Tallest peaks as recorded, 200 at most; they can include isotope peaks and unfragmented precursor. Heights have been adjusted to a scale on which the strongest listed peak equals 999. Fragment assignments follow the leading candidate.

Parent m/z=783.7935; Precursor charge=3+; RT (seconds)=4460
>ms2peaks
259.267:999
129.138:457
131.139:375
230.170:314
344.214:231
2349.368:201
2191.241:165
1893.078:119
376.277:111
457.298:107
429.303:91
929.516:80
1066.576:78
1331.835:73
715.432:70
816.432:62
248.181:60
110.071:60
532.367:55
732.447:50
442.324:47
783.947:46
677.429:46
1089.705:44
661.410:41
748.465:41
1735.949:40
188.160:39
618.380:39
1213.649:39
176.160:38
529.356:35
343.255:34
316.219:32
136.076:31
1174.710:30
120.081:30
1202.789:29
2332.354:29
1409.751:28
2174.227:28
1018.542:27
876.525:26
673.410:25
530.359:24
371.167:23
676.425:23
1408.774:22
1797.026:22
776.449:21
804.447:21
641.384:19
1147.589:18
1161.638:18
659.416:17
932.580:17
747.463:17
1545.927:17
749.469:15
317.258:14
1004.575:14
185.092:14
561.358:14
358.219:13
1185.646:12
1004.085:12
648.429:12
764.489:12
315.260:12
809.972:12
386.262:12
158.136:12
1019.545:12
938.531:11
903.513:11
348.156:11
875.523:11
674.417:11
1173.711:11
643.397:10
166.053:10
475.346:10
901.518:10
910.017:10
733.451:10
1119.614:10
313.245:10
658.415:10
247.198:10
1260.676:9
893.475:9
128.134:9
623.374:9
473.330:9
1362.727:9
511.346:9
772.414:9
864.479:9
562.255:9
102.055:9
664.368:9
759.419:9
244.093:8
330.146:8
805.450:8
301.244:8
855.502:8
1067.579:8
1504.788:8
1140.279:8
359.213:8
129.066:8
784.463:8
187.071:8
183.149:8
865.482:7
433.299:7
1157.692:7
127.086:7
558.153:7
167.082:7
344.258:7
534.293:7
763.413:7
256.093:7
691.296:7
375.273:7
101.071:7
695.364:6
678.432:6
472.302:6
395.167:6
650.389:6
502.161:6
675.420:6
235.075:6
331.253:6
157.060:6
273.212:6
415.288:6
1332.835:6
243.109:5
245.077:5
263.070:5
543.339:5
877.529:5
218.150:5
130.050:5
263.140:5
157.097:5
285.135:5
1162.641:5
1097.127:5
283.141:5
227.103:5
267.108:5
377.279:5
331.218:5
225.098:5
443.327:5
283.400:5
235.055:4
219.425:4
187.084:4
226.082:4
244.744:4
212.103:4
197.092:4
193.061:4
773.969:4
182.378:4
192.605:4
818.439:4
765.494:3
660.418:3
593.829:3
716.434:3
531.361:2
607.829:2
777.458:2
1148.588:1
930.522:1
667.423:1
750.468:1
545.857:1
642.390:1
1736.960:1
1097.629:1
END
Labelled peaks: 376.277 is y1 +K[TMT6plex]; 475.346 is y2 +V; 532.367 is y3 +G; 661.410 is y4 +E; 732.447 is y5 +A; 1089.705 is y6 +K[TMT6plex]; 1202.789 is y7 +L; 1331.835 is y8 +E; 1545.927 is y10 +VD; 1893.078 is y13 +PSY; 344.214 is b1 +[TMT6plex]-N; 457.298 is b2 +L; 641.384 is b4 +PS; 804.447 is b5 +Y; 903.513 is b6 +V; 1018.542 is b7 +D; 1147.589 is b8 +E; 1260.676 is b9 +L; 643.397 is y4-H2O; 938.531 is y13-NH3^2; 623.374 is b4-H2O; 316.219 is a1; 429.303 is a2; 776.449 is a5; 875.523 is a6; 2349.368 is precursor; 330.146 is internal PSY-H2O; 348.156 is internal PSY; 562.255 is internal PSYVD; 691.296 is internal PSYVDE; 102.055 is imm(E); 136.076 is imm(Y); 230.170 is whole tag; 128.134 is reporter ion; 129.138 is reporter ion; 131.139 is reporter ion; 377.279 is y1+i; 642.390 is b4+i; 733.451 is y5+i; 777.458 is a5+i; 805.450 is b5+i; 1019.545 is b7+i; 1148.588 is b8+i; 1332.835 is y8+i
Sequence: [TMT6plex]-NLPSYVDELK[TMT6plex]AEGVK[TMT6plex]
Posterior probability: 99%
Mods: a TMT 6/10/11-plex tag on the N-terminus, a TMT 6/10/11-plex tag on K10 and a TMT 6/10/11-plex tag on K15; Calculated mass: 2348.3560 Da; Backbone bonds with an ion: 13 of 14; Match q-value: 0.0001

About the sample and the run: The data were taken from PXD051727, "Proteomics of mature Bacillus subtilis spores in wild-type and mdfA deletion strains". The sample was sourced from Bacillus subtilis PY79. Sample details: strain: PY79; material: mature spores; extract: high pH reversed-phase peptide fraction; fraction: 5. Protein cleavage by trypsin. The measurements were made on Orbitrap Fusion.